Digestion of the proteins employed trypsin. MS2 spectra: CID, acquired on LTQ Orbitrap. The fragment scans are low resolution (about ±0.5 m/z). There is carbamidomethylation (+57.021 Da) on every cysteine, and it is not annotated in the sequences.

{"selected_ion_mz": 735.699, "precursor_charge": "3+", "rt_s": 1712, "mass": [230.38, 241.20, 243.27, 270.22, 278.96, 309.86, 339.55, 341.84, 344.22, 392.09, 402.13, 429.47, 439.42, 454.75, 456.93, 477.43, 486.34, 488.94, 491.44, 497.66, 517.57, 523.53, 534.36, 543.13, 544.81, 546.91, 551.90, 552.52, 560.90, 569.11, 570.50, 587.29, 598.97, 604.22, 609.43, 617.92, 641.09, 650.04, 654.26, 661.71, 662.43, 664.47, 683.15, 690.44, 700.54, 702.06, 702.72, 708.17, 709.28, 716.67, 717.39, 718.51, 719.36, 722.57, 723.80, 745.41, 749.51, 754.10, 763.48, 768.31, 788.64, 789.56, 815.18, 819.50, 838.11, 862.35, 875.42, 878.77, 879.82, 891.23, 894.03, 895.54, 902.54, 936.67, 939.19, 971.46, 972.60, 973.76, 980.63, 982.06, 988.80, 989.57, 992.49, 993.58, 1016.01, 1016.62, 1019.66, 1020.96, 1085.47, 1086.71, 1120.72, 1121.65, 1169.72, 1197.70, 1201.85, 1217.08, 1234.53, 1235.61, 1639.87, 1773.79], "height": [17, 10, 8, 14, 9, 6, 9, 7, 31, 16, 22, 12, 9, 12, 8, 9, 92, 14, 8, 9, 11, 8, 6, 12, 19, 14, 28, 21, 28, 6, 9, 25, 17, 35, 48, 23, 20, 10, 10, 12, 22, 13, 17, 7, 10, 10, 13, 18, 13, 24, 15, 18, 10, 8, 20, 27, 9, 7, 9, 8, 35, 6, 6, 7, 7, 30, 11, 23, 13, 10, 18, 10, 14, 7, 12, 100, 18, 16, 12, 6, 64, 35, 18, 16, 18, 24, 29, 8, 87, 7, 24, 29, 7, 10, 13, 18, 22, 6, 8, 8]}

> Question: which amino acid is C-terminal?
That is arginine (R).

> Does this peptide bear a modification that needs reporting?
No, there is none to report.

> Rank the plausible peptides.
{"TQADKTAYLQNPEDIDGGIR": "99%"}

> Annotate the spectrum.
y9 = 971.46, y9^2 = 486.34, y10 = 1085.47, y18^2 = 988.80, b14^2 = 788.64, b8-17 = 862.35, b10-18^2 = 551.90, b10^2 = 560.90, y7 or y13^2 = 745.41, b10 = 1120.72, b11^2 = 617.92, y4 = 402.13, b11 = 1234.53, y9 isotope = 972.60, b19^2 = 1016.01, b9 = 992.49, y2-18 = 270.22, b16^2 = 902.54, y10^2 = 543.13, y16^2 = 895.54, b11 isotope = 1235.61, y10-18^2 = 534.36

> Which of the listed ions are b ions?
b9, b10, b11, b14, b16 and b19.